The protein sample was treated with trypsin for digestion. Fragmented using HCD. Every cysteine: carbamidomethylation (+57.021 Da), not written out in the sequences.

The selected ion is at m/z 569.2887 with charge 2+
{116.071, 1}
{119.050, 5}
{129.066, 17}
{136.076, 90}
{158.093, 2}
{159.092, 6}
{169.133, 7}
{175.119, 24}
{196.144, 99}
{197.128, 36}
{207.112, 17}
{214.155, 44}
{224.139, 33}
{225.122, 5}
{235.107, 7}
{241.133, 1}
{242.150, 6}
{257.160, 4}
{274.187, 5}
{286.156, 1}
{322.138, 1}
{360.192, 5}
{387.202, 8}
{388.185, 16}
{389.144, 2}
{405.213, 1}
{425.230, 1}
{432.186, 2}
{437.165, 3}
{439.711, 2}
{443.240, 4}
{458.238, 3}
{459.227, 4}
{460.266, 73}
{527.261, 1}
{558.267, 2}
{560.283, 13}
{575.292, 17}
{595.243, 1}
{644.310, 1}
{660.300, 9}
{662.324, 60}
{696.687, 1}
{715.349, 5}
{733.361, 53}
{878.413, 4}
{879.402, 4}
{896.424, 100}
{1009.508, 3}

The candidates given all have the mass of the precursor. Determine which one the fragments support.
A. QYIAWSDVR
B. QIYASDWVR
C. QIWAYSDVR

B
Match counts for b and y ions: 6 for A, 10 for B and 6 for C.

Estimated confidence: near certain, 99%
Interpreted peaks:
| m/z | ion |
|---|---|
| 136.076 | immonium Y |
| 158.093 | y1-NH3 |
| 159.092 | immonium W |
| 175.119 | y1 |
| 207.112 | int. YA-CO |
| 214.155 | a2 |
| 224.139 | b2-H2O |
| 225.122 | b2-NH3 |
| 235.107 | int. YA |
| 242.150 | b2 |
| 257.160 | y2-NH3 |
| 274.187 | y2 |
| 286.156 | int. WV |
| 322.138 | int. YAS |
| 387.202 | b3-H2O |
| 388.185 | b3-NH3 |
| 389.144 | int. SDW |
| 405.213 | b3 |
| 437.165 | int. YASD |
| 439.711 | y7-H2O^2 |
| 443.240 | y3-NH3 |
| 458.238 | b4-H2O |
| 459.227 | b4-NH3 |
| 460.266 | y3 |
| 558.267 | y4-NH3 |
| 560.283 | precursor-H2O^2 |
| 575.292 | y4 |
| 644.310 | y5-H2O |
| 660.300 | b6-H2O |
| 662.324 | y5 |
| 715.349 | y6-H2O |
| 733.361 | y6 |
| 878.413 | y7-H2O |
| 879.402 | y7-NH3 |
| 896.424 | y7 |
| 1009.508 | y8 |